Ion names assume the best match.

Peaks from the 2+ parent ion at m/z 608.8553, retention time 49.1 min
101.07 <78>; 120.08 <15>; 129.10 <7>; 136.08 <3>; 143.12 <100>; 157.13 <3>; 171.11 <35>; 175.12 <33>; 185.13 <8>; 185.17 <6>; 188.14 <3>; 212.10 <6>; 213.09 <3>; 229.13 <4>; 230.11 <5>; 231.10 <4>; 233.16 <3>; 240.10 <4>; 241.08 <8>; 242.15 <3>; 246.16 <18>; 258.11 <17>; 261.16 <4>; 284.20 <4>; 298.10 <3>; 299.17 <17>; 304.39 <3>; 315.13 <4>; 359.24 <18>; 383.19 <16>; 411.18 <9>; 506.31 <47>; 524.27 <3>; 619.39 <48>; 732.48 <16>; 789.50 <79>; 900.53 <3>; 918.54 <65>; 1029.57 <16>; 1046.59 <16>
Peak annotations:
175.12 → y1+ +R
246.16 → y2+ +A
359.24 → y3+ +L
506.31 → y4+ +F
619.39 → y5+ +L
732.48 → y6+ +L
789.50 → y7+ +G
918.54 → y8+ +E
1046.59 → y9+ +Q
171.11 → b2+ +GL
299.17 → b3+ +Q
229.13 → y2-NH3+
900.53 → y8-H2O+
1029.57 → y9-NH3+
411.18 → b4-NH3+
143.12 → a2+
157.13 → int LA-CO
185.13 → int LA
230.11 → int QE-CO
233.16 → int LF-CO
240.10 → int QE-H2O
242.15 → int LQ
258.11 → int QE
261.16 → int LF
284.20 → int GLL
315.13 → int QEG
101.07 → imm(Q)
120.08 → imm(F)
Peptide: GLQEGLLFLAR
Estimated confidence: 99%
Error: -1.2 ppm
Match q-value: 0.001
Order not fixed by the main ion series: G1-L2

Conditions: This sample is of Prorocentrum donghaiense origin. Sample details: material: cells (field phytoplankton); setting: coastal sea, dinoflagellate bloom area; extract: tryptic peptides, high-pH reversed-phase fraction. Digestion of the proteins employed trypsin. The mass spectrometer used was Q Exactive HF, with HCD as the fragmentation method.